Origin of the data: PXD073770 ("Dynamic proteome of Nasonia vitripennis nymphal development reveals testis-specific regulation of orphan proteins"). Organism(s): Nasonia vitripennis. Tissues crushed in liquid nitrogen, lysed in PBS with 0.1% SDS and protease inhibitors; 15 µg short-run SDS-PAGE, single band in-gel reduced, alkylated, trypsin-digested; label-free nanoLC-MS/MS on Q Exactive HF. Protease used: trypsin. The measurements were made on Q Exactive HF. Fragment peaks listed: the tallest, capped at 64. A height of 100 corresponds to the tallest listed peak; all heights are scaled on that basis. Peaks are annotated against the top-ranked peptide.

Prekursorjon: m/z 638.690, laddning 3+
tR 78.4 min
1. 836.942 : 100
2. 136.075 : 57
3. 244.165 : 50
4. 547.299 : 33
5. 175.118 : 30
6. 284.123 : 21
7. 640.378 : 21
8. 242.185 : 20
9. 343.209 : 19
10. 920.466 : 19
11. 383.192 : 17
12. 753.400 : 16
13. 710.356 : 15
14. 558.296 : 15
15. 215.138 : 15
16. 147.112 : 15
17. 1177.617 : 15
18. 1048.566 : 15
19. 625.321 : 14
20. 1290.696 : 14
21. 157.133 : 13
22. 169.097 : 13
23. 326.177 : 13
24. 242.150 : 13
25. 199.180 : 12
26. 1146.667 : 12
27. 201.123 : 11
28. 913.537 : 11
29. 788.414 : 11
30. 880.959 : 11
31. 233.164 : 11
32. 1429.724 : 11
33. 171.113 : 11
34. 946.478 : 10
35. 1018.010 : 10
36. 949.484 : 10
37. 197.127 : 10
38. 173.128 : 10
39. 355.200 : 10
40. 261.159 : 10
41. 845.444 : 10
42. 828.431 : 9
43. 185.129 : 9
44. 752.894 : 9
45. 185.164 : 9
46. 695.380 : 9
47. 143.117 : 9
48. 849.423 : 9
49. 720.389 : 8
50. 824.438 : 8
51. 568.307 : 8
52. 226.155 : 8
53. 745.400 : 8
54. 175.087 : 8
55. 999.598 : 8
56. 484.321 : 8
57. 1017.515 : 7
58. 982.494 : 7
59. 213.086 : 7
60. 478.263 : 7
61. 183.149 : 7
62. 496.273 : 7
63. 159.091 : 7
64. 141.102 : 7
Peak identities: y1 147.112, y2 244.165, y4 478.263, y6 720.389, y7 849.423, y8 920.466, y9 1048.566, y10 1177.617, y11 1290.696, y12++ 695.380, y13++ 752.894, y14++ 788.414, y15++ 836.942, y15+++ 558.296, b2 242.185, y2-H2O 226.155, y15-NH3++ 828.431, b4-NH3++ 197.127, b14-H2O++ 753.400, internal PAD 284.123, internal PADV 383.192, internal PADVL 496.273, internal PADVLE 625.321
Proposed peptide: LKPADVLEKAEELSFPK (near certain)
PTMs: none
Formula: C88H144N20O27
Intensity explained: 45%
Backbone bonds with an ion: 13 of 16
Protein: Pyruvate carboxylase (100115516, A0A7M7TEM9)
Position in protein: 944-960